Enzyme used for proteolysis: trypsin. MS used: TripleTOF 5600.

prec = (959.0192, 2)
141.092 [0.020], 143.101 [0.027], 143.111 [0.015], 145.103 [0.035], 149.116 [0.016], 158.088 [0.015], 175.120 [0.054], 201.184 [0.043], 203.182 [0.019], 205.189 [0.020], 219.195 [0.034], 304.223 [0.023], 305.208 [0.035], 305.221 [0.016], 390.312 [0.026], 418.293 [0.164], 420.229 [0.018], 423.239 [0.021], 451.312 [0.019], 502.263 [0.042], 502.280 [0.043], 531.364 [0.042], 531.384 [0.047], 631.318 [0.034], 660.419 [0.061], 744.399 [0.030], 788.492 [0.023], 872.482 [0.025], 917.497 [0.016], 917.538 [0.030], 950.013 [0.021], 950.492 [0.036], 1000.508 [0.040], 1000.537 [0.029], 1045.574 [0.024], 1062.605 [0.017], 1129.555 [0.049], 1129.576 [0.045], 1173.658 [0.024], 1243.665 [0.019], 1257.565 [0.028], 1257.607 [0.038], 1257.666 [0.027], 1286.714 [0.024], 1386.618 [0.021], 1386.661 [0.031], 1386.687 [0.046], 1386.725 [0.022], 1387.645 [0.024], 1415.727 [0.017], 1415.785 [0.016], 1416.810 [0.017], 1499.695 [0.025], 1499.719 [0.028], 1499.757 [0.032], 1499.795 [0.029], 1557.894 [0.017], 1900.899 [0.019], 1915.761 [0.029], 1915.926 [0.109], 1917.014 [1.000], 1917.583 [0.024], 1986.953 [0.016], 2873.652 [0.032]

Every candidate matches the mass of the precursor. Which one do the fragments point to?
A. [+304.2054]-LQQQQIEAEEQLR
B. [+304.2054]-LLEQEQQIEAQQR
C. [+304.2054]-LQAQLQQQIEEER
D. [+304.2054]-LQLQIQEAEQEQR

Answer: B

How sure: 99%
Annotation: 175.120 [y1], 502.280 [y4], 631.318 [y5], 744.399 [y6], 1000.508 [y8], 1129.555 [y9], 1257.607 [y10], 1386.661 [y11], 1499.757 [y12], 418.293 [b1], 531.384 [b2], 660.419 [b3], 788.492 [b4], 917.538 [b5], 1045.574 [b6], 1173.658 [b7], 1286.714 [b8], 1415.785 [b9], 950.013 [precursor-18^2], 950.492 [precursor-17^2]